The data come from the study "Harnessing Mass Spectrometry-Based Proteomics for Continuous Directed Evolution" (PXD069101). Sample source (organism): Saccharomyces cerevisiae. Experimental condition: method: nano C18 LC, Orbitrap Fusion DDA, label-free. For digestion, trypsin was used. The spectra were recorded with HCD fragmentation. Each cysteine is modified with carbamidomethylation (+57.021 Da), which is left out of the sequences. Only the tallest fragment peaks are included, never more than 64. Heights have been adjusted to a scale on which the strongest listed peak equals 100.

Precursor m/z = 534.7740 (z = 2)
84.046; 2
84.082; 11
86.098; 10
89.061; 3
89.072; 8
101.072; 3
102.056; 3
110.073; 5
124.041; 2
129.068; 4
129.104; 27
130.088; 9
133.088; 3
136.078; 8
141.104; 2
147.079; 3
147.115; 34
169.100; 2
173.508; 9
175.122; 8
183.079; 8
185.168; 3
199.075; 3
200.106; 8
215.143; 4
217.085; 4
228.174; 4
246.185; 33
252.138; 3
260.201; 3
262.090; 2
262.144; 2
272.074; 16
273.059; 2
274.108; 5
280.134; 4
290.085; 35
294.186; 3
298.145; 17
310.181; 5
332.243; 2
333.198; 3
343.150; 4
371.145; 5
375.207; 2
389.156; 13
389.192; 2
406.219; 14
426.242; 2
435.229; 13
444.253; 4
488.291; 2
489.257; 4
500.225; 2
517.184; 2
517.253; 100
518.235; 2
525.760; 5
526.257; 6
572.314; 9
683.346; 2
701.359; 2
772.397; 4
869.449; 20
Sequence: AQPAEPQAEK, probability 0.95 / AQPAEQPAEK, probability 0.05
The peaks leave doubt about the order of one residue pair.
Modified residues: none
Molecular formula: C45H73N13O17
Bond coverage: 5 of 9
Taxon: Saccharomyces cerevisiae
Order not shown by the fragments: A1-Q2, P6-E9
Labelled peaks under the best match: 84.046 -> Imm-E-H2O, 84.082 -> Imm-K-NH3, 101.072 -> Imm-Q, 102.056 -> Imm-E, 129.104 -> y1-H2O, 130.088 -> y1-NH3, 147.115 -> y1, 183.079 -> b2-NH3, 200.106 -> b2, 280.134 -> b3-NH3, 298.145 -> int. PAE, 435.229 -> y8 2+, 572.314 -> y5, 683.346 -> y6-H2O, 701.359 -> y6, 772.397 -> y7, 869.449 -> y8